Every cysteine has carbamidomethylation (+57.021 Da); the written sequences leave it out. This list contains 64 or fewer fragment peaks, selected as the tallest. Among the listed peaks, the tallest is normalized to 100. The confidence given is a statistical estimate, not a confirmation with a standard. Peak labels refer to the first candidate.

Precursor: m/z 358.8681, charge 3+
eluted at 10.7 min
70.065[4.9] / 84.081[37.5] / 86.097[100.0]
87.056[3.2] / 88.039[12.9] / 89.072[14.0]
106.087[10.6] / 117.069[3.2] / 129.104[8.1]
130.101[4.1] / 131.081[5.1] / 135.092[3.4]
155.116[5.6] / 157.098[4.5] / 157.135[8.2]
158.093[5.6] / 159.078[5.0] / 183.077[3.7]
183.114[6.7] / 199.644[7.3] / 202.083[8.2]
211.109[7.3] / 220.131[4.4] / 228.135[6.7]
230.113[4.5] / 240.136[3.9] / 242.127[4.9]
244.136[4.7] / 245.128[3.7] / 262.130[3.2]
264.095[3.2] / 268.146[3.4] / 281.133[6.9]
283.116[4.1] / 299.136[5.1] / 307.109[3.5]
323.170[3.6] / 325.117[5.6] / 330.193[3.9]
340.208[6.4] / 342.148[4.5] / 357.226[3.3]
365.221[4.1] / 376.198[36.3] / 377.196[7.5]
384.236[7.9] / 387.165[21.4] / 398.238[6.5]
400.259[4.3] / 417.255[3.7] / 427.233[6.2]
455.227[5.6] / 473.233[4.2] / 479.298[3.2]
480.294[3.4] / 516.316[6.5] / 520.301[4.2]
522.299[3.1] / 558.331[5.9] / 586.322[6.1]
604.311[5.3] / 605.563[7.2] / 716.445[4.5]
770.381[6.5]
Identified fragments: nothing assigned
Proposed peptide: not identified
Neutral mass: 1073.582 Da

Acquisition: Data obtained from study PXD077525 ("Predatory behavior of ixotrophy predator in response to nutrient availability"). Origin (species): Saprospira sp. CCB-QB6. Sample conditions: strain: CCB-QB6; material: culture supernatant (secreted proteins); medium: high-nutrient; time: 9 h. The digest was prepared with trypsin. Recorded with CID fragmentation (instrument: 6550 iFunnel Q-TOF LC/MS).